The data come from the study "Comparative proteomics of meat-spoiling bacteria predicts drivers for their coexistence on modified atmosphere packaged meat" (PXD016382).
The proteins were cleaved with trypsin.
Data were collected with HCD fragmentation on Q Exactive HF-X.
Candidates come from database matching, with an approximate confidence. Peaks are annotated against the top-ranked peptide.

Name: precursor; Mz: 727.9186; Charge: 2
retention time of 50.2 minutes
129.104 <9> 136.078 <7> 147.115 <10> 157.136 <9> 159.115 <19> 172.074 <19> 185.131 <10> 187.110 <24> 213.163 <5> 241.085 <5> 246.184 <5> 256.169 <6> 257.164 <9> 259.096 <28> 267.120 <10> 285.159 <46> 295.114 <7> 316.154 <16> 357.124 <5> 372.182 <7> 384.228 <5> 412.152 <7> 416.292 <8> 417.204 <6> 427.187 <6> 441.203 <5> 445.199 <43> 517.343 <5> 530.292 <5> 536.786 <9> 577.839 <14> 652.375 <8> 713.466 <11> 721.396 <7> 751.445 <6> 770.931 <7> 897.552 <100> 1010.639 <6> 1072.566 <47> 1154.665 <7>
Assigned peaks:
y1 +K: 147.12
y2 +V: 246.18
y4 +GI: 416.29
y5 +T: 517.34
y7 +PV: 713.47
y9 +PS: 897.55
y10 +I: 1010.64
b2 +SV: 187.11
b3 +E: 316.15
b4 +E: 445.20
y1-H2O: 129.10
b4-H2O: 427.19
a2: 159.12
a4: 417.20
int IV: 213.16
int EE-H2O: 241.09
int EE: 259.10
int EEI: 372.18
Candidate: SVEEIPSPVTGIVK (prob. 0.99)
Calculated monoisotopic mass: 1453.8028 Da
Share of listed intensity explained: 55%
Bonds covered: 9 of 13
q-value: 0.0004
Source protein: Dihydrolipoamide acetyltransferase component of pyruvate dehydrogenase complex (RAK27_16750, A0AAW9K7Y3)
Organism: Carnobacterium maltaromaticum
Residues whose order the peaks leave open: S1-V2, P6-S7, P8-V9, G11-I12